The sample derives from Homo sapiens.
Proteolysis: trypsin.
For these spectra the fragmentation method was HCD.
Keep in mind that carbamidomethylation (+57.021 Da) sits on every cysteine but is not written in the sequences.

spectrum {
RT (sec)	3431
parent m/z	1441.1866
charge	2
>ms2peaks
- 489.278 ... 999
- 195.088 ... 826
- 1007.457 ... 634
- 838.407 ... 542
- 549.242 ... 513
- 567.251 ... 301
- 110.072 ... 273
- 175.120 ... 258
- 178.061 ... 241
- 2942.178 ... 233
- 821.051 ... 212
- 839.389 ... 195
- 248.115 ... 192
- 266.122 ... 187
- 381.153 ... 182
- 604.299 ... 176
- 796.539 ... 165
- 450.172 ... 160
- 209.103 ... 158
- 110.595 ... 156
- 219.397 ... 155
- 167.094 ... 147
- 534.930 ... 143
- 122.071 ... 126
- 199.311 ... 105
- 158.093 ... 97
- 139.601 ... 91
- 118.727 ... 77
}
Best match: GHADSVTGLSLSSEGSYLLSNAMDNTVR
P(correct): 90%
PTMs: none
Theoretical neutral mass: 2880.3560 Da
Bond coverage: 9 of 27
From protein: U5 small nuclear ribonucleoprotein 40 kDa protein (SNRNP40, Q96DI7)
Residues: 233-260
Precursor neutral mass: 2880.359 Da
Order not fixed by the main ion series: G1-H2, S5-V6, T7-L9, S10-L19, S20-M23, N25-V27
Annotation: 110.072 = imm(H) | 158.093 = y1-NH3 | 167.094 = a2 | 175.120 = y1 | 195.088 = b2 | 209.103 = HA internal | 248.115 = b3-H2O | 266.122 = b3 | 381.153 = b4 | 450.172 = b5-H2O | 489.278 = y4 | 549.242 = b6-H2O | 567.251 = b6 | 604.299 = y5 | 838.407 = b9 | 1007.457 = y9